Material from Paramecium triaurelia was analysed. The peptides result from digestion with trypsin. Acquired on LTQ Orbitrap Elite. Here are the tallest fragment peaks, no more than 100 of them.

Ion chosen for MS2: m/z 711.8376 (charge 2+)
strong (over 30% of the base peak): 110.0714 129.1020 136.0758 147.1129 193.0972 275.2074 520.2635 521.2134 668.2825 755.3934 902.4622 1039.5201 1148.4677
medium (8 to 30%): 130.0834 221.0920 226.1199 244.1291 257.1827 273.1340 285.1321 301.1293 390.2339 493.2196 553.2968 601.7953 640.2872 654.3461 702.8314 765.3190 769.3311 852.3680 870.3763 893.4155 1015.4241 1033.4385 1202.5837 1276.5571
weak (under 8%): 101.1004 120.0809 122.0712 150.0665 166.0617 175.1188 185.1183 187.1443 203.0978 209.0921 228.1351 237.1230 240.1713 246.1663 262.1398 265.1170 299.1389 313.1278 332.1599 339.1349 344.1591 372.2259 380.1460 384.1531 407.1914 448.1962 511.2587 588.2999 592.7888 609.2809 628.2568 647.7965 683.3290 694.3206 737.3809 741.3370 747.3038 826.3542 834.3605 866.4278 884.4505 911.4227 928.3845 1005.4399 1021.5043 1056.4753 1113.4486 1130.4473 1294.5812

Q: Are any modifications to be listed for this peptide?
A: Modifications to report: none.

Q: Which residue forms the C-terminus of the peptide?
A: Lysine, K.

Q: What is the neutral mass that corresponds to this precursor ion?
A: It comes to 1421.661 Da, via (m/z − 1.00728) × 2.

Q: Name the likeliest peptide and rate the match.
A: GYYHFTTYDKK, probability 99%

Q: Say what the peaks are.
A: y(1) = 147.11, y(2) = 275.21, y(3) = 390.23, y(4) = 553.30, y(5) = 654.35, y(6) = 755.39, y(7) = 902.46, y(8) = 1039.52, y(8)++ = 520.26, y(9) = 1202.58, y(9)++ = 601.80, y(10)++ = 683.33, b(2) = 221.09, b(3) = 384.15, b(4) = 521.21, b(5) = 668.28, b(6) = 769.33, b(7) = 870.38, b(8) = 1033.44, b(9) = 1148.47, b(10) = 1276.56, y(1)-H2O = 129.10, y(3)-H2O = 372.23, y(6)-H2O = 737.38, y(7)-H2O = 884.45, y(8)-H2O = 1021.50, y(8)-H2O++ = 511.26, y(9)-H2O++ = 592.79, b(7)-H2O = 852.37, b(8)-H2O = 1015.42, b(9)-H2O = 1130.45, a(2) = 193.10, a(4) = 493.22, a(5) = 640.29, a(6) = 741.34, a(8) = 1005.44, p-H2O++ = 702.83, int(TY-CO) = 237.12, int(DK) = 244.13, int(TY) = 265.12, int(YH-CO) = 273.13, int(HF) = 285.13, int(YH) = 301.13, int(TYD) = 380.15, int(YDK) = 407.19, int(YHF) = 448.20, imm H = 110.07, imm F = 120.08, imm Y = 136.08

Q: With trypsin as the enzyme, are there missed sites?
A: 1, after K10.

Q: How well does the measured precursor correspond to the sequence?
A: A theoretical m/z of 711.8381 puts the error at -0.6 ppm.